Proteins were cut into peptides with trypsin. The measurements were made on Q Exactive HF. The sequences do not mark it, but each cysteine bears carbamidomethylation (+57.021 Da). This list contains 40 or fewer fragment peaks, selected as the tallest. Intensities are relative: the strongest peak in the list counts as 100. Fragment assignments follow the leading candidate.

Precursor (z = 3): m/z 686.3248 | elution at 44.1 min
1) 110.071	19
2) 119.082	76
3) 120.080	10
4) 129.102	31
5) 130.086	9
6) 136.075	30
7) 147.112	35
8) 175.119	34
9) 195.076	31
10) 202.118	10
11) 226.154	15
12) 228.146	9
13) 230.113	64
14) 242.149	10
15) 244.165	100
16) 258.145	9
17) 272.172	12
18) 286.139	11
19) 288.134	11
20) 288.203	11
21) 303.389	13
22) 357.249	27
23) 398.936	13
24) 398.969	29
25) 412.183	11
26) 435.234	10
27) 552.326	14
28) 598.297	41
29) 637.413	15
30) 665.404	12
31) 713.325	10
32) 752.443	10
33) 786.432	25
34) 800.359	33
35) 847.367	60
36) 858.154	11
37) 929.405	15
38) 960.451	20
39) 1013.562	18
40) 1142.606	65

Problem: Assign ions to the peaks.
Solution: 175.12: y1 +R, 272.17: y2 +P, 435.23: y3 +Y, 598.30: y4 +Y, 713.33: y5 +D, 800.36: y6 +S, 929.41: y7 +E, 228.15: b2 +AR, 552.33: b6, 665.40: b7 +L, 752.44: b8 +S, 637.41: a7, 258.15: internal GLS, 136.08: imm(Y)

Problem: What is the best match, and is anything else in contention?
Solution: ARPGLGLSSDSSESDYYPR
Reliability: 99%
Probable co-eluting peptide: TQENLDNSILPK (2+), giving 147.11: y1, 230.11: b2, 244.17: y2, 357.25: y3, 786.43: y7, 1013.56: y9, 1142.61: y10